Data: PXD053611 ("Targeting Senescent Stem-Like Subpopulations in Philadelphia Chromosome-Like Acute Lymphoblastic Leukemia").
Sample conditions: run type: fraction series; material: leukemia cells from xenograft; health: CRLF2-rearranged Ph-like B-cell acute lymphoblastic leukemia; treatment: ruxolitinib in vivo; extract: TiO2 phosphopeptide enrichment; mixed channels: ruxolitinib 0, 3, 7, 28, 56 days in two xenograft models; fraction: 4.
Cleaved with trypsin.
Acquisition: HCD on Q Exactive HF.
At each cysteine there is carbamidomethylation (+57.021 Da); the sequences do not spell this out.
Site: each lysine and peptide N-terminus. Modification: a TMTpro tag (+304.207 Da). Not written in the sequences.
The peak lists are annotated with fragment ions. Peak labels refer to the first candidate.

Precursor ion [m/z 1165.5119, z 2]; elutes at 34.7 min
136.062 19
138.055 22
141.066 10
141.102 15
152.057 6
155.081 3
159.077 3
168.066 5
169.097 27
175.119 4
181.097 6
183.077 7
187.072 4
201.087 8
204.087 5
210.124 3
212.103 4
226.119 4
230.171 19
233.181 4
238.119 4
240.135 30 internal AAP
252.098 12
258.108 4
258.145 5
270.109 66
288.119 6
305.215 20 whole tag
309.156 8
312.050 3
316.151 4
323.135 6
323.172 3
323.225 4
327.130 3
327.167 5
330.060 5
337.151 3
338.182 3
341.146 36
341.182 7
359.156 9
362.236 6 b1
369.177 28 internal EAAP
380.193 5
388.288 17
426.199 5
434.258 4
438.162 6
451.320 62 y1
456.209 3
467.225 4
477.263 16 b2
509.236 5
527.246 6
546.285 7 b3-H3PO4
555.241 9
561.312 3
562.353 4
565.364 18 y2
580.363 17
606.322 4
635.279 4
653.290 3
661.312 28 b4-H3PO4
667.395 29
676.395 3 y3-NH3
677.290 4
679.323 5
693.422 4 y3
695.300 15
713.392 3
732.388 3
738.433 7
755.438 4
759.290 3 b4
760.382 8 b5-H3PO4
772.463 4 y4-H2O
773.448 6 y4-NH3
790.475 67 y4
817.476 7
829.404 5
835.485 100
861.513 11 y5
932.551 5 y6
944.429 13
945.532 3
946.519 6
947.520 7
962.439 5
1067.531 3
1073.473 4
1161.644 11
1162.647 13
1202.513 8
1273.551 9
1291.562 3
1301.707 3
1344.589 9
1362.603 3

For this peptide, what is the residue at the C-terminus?
K = lysine.

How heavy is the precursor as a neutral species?
By the relation M = (m/z − 1.00728) × 2, M is 2329.009 Da.

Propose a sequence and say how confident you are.
GDS[Phospho]DVS[Phospho]DEEAAPQNK - secure, 99%